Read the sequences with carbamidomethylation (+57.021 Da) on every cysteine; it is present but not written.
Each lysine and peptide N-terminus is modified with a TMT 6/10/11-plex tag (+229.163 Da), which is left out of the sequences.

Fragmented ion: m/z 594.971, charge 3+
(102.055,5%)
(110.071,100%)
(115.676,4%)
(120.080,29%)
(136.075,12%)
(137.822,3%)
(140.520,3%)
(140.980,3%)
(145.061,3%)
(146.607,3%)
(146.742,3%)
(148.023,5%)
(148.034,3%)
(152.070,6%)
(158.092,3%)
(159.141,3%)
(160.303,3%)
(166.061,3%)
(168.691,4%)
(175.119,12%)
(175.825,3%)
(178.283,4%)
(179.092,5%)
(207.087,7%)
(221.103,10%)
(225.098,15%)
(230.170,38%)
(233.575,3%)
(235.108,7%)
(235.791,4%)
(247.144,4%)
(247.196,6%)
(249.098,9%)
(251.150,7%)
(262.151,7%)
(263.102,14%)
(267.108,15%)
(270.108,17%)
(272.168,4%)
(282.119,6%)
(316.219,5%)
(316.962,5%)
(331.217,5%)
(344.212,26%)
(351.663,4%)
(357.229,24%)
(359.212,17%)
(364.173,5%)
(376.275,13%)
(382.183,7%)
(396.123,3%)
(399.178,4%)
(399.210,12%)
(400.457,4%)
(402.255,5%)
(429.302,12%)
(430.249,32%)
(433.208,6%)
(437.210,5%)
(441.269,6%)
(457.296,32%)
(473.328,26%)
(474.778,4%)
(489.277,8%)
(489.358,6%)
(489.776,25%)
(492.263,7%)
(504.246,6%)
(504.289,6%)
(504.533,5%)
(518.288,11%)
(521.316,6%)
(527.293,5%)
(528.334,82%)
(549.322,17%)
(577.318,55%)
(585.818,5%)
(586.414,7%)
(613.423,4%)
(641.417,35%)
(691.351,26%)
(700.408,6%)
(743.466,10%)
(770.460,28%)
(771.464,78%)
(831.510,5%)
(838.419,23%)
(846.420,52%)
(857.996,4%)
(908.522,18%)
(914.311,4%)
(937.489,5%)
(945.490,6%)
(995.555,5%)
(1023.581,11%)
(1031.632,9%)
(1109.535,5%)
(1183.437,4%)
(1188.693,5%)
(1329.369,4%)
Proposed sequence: not identified

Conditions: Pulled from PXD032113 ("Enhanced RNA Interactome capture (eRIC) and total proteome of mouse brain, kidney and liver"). Sample source (organism): Mus musculus. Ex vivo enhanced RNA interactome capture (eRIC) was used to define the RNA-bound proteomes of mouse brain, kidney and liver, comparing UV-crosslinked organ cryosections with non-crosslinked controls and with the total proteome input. Recorded for this sample: strain: C57BL/6J; genotype: wild type. Enzyme: trypsin. Recorded on Orbitrap Fusion Lumos.